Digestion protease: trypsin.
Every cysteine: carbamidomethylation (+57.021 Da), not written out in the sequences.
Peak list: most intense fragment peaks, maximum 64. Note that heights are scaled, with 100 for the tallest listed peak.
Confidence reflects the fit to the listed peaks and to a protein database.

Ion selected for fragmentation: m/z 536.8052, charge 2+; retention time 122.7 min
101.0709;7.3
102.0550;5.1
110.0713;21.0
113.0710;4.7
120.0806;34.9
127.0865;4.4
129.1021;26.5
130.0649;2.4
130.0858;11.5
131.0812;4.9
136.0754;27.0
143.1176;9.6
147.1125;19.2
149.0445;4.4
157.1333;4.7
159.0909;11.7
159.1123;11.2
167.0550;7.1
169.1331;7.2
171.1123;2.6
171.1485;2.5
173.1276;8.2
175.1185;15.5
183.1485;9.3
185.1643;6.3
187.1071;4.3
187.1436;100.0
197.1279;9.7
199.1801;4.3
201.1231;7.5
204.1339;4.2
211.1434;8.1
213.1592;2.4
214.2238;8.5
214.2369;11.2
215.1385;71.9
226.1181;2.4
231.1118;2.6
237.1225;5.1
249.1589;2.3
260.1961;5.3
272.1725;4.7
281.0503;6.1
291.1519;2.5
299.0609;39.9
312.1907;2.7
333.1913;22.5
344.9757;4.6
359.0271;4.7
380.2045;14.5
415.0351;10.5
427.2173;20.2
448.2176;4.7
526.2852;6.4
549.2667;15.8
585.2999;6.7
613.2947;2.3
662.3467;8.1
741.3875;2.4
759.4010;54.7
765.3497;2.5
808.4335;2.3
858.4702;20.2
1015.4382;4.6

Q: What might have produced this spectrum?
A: TIVPITDWK
P(correct): 0.99
Not ruled out: none

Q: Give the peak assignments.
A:
m/z 129.1021: y1-H2O
m/z 130.0858: y1-NH3
m/z 147.1125: y1
m/z 159.0909: W immonium
m/z 183.1485: int. PI-CO
m/z 185.1643: int. IV-CO
m/z 187.1436: a2
m/z 197.1279: b2-H2O
m/z 211.1434: int. PI
m/z 213.1592: int. IV
m/z 215.1385: b2
m/z 312.1907: int. PIT
m/z 333.1913: y2
m/z 380.2045: y6 2+
m/z 427.2173: int. PITD
m/z 448.2176: y3
m/z 549.2667: y4
m/z 613.2947: int. PITDW
m/z 662.3467: y5
m/z 741.3875: y6-H2O
m/z 759.4010: y6
m/z 858.4702: y7